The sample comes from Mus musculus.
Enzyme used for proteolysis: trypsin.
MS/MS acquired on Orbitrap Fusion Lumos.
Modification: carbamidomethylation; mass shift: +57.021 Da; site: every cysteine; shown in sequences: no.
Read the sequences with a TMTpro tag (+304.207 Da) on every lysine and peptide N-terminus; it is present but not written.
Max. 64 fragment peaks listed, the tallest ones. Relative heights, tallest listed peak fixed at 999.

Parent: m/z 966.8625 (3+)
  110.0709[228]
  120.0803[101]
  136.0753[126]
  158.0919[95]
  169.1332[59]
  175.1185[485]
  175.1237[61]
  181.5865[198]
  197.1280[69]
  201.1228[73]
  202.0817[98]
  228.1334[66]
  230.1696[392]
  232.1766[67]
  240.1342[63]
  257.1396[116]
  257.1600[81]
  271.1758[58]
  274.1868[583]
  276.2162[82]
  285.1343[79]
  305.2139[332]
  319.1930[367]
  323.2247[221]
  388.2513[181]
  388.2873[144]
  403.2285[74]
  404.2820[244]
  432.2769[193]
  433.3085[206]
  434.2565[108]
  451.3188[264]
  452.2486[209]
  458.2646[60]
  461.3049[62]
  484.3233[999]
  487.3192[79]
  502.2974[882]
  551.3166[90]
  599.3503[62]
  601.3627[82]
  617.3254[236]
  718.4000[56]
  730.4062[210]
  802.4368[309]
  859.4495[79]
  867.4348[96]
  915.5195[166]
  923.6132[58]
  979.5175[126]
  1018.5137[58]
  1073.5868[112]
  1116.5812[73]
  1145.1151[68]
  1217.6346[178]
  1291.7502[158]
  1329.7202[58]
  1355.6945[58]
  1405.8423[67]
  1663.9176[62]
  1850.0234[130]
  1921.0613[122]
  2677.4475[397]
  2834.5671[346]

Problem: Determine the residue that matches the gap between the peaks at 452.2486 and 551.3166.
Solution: The match is valine (V): gap 99.0680, residue mass 99.0684.

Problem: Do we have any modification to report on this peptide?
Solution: Yes. The peptide carries the following: oxidation on M1.

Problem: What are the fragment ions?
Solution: 175.12 y1 +R; 274.19 y2 +V; 403.23 y3 +E; 502.30 y4 +V; 617.33 y5 +D; 730.41 y6 +I; 859.45 y7 +E; 1291.75 y8 +K; 452.25 b1 +M(ox); 551.32 b2 +V; 979.52 b6; 158.09 y1-NH3; 257.16 y2-NH3; 487.32 b2-CH4SO; 601.36 b3-CH4SO; 802.44 b5-CH4SO; 915.52 b6-CH4SO; 1073.59 b8-CH4SO; 305.21 intact tag

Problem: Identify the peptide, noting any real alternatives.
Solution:
1. M(ox)VNSNLASVEELKEIDVEVR	0.99

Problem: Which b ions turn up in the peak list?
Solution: b1, b2 and b6.